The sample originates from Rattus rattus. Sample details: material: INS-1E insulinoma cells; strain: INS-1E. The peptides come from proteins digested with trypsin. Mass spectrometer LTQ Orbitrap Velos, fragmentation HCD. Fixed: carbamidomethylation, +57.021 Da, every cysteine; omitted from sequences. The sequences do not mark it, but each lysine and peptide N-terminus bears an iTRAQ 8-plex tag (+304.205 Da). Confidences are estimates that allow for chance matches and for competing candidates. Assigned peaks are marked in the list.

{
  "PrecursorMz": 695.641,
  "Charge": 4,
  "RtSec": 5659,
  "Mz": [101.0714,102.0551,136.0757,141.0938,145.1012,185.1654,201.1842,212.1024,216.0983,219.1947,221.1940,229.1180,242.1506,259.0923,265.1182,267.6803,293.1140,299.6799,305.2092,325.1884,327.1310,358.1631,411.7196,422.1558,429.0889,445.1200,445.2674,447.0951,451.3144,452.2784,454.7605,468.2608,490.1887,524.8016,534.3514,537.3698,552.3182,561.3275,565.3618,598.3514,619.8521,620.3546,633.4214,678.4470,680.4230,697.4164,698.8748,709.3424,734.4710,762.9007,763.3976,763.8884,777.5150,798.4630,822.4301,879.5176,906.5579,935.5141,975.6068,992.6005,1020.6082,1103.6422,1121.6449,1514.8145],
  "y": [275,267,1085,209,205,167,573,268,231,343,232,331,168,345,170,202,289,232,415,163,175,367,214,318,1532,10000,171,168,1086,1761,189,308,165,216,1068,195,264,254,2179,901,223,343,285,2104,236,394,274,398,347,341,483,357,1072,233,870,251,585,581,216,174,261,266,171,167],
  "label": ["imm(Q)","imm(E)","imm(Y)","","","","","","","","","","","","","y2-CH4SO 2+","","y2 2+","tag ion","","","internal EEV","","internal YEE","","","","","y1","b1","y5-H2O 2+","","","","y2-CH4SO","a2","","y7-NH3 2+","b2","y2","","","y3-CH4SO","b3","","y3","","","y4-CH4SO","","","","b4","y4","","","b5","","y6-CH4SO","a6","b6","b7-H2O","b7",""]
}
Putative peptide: FILVENTYEEVVLQTVM(+15.99)K (confident)
PTMs: oxidation on M17
Formula: C113[13C]14H207N27[15N]2O37S
Share of listed intensity explained: 44%
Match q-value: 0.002
Precursor neutral mass: 2778.535 Da
Order taken from the database: Y8-Q14